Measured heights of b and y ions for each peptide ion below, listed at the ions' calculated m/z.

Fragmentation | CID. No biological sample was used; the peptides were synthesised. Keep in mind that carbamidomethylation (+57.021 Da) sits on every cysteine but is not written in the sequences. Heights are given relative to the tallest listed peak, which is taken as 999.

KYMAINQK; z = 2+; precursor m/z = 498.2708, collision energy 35
147.11;16 = y(1)
251.65;7 = y(4)^2+
275.17;78 = y(2)
287.17;3 = y(5)^2+
292.17;72 = b(2)
304.17;7 = b(5)^2+
361.19;7 = b(6)^2+
389.21;111 = y(3)
423.21;61 = b(3)
434.22;24 = y(7)^2+
494.24;8 = b(4)
502.30;31 = y(4)
573.34;203 = y(5)
607.33;128 = b(5)
704.38;595 = y(6)
721.37;30 = b(6)
849.43;71 = b(7)
867.44;999 = y(7)

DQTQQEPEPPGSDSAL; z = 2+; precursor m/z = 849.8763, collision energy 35
244.09;6 = b(2)
290.17;3 = y(3)
345.14;19 = b(3)
405.20;15 = y(4)
473.20;43 = b(4)
492.23;27 = y(5)
549.25;14 = y(6)
601.26;182 = b(5)
646.30;50 = y(7)
730.30;448 = b(6)
743.36;999 = y(8)
827.35;385 = b(7)
872.40;17 = y(9)
956.40;776 = b(8)
969.45;506 = y(10)
1053.45;29 = b(9)
1098.49;295 = y(11)
1150.50;8 = b(10)
1207.52;27 = b(11)
1226.55;80 = y(12)
1294.55;17 = b(12)
1354.61;24 = y(13)
1409.58;15 = b(13)
1455.66;3 = y(14)
1496.61;11 = b(14)
1567.65;2 = b(15)

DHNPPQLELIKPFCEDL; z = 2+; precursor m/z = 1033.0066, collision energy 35
367.14;232 = b(3)
376.17;8 = y(3)
464.19;45 = b(4)
466.22;21 = b(8)^2+
511.25;39 = y(8)^2+
536.20;78 = y(4)
561.24;36 = b(5)
579.30;30 = b(10)^2+
632.32;27 = y(10)^2+
643.35;65 = b(11)^2+
683.27;109 = y(5)
689.30;122 = b(6)
765.41;26 = b(13)^2+
780.32;788 = y(6)
801.42;147 = y(13)^2+
802.38;198 = b(7)
845.42;165 = b(14)^2+
849.94;710 = y(14)^2+
906.96;259 = y(15)^2+
908.42;888 = y(7)
909.95;396 = b(15)^2+
931.43;292 = b(8)
967.46;805 = b(16)^2+
975.49;893 = y(16)^2+
1021.50;165 = y(8)
1044.51;140 = b(9)
1134.59;203 = y(9)
1157.59;721 = b(10)
1263.63;191 = y(10)
1285.69;656 = b(11)
1376.71;151 = y(11)
1382.74;44 = b(12)
1529.81;49 = b(13)
1601.82;158 = y(13)
1689.84;3 = b(14)
1698.88;999 = y(14)
1812.92;169 = y(15)
1818.88;8 = b(15)

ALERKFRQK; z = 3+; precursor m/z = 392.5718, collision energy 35
147.11;18 = y(1)
185.13;153 = b(2)
275.17;69 = y(2)
289.67;66 = y(4)^2+
314.17;293 = b(3)
373.22;8 = b(6)^2+
431.77;564 = y(6)^2+
451.27;38 = b(7)^2+
496.29;999 = y(7)^2+
515.30;162 = b(8)^2+
552.84;214 = y(8)^2+
578.34;70 = y(4)
598.37;29 = b(5)
706.44;18 = y(5)

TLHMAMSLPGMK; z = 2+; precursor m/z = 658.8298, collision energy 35
215.14;19 = b(2)
278.15;6 = y(2)
335.17;13 = y(3)
343.16;13 = b(6)^2+
352.20;135 = b(3)
382.20;19 = y(7)^2+
386.68;6 = b(7)^2+
417.71;11 = y(8)^2+
432.23;166 = y(4)
443.22;13 = b(8)^2+
483.23;87 = y(9)^2+
483.24;87 = b(4)
520.26;24 = b(10)^2+
545.31;152 = y(5)
551.76;999 = y(10)^2+
554.28;105 = b(5)
585.78;33 = b(11)^2+
608.31;60 = y(11)^2+
632.34;171 = y(6)
685.32;62 = b(6)
763.38;117 = y(7)
772.35;50 = b(7)
834.42;287 = y(8)
885.43;119 = b(8)
965.46;253 = y(9)
982.48;16 = b(9)
1039.51;12 = b(10)
1102.52;30 = y(10)
1170.55;43 = b(11)
1215.60;1 = y(11)

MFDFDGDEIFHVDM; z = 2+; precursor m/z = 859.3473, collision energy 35
265.09;4 = y(2)
279.12;22 = b(2)
364.15;5 = y(3)
394.14;56 = b(3)
501.21;30 = y(4)
503.22;7 = y(8)^2+
531.73;8 = y(9)^2+
541.21;36 = b(4)
589.25;15 = y(10)^2+
648.28;77 = y(5)
656.24;47 = b(5)
662.78;22 = y(11)^2+
677.77;40 = b(11)^2+
713.26;46 = b(6)
720.29;63 = y(12)^2+
761.37;561 = y(6)
784.82;999 = b(13)^2+
793.83;85 = y(13)^2+
828.29;288 = b(7)
890.41;272 = y(7)
957.33;96 = b(8)
1005.43;30 = y(8)
1062.46;109 = y(9)
1070.41;78 = b(9)
1177.48;130 = y(10)
1217.48;24 = b(10)
1324.55;65 = y(11)
1354.54;21 = b(11)
1439.58;104 = y(12)
1453.61;19 = b(12)
1568.64;6 = b(13)
1586.65;5 = y(13)

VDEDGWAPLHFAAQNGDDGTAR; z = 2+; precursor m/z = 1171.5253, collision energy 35
344.15;4 = b(3)
404.23;233 = y(4)
459.17;11 = b(4)
516.19;13 = b(5)
519.25;199 = y(5)
538.24;9 = y(11)^2+
634.28;16 = y(6)
634.29;16 = b(11)^2+
669.81;4 = b(12)^2+
680.31;48 = y(13)^2+
691.30;52 = y(7)
702.27;18 = b(6)
705.33;4 = b(13)^2+
736.85;24 = y(14)^2+
769.36;4 = b(14)^2+
773.31;102 = b(7)
785.37;114 = y(15)^2+
805.34;114 = y(8)
820.89;186 = y(16)^2+
870.36;16 = b(8)
912.40;16 = b(17)^2+
913.93;44 = y(17)^2+
933.40;177 = y(9)
942.44;999 = y(18)^2+
983.45;49 = b(9)
999.96;148 = y(19)^2+
1004.44;239 = y(10)
1064.48;523 = y(20)^2+
1075.48;394 = y(11)
1084.47;13 = b(21)^2+
1120.51;198 = b(10)
1222.54;438 = y(12)
1267.57;177 = b(11)
1338.61;107 = b(12)
1359.60;273 = y(13)
1409.65;67 = b(13)
1472.69;39 = y(14)
1537.71;73 = b(14)
1569.74;820 = y(15)
1640.78;117 = y(16)
1651.75;28 = b(15)
1708.77;12 = b(16)
1823.80;117 = b(17)
1826.86;2 = y(17)
1883.88;1 = y(18)
1938.83;159 = b(18)
1995.85;5 = b(19)
1998.91;3 = y(19)

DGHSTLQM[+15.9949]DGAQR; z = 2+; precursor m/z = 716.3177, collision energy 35
303.18;37 = y(2)
306.14;2 = b(6)^2+
310.11;238 = b(3)
347.15;6 = y(6)^2+
374.21;29 = y(3)
397.15;191 = b(4)
411.18;13 = y(7)^2+
431.24;615 = y(4)
467.72;5 = y(8)^2+
498.19;91 = b(5)
518.25;2 = y(9)^2+
529.71;10 = b(10)^2+
546.26;156 = y(5)
561.76;4 = y(10)^2+
565.23;34 = b(11)^2+
611.28;274 = b(6)
629.26;75 = b(12)^2+
630.29;999 = y(11)^2+
658.80;455 = y(12)^2+
693.30;317 = y(6)
739.34;179 = b(7)
821.36;538 = y(7)
886.37;92 = b(8)
934.44;325 = y(8)
1001.40;352 = b(9)
1035.49;469 = y(9)
1058.42;123 = b(10)
1122.52;600 = y(10)
1129.46;82 = b(11)
1257.52;87 = b(12)
1259.58;24 = y(11)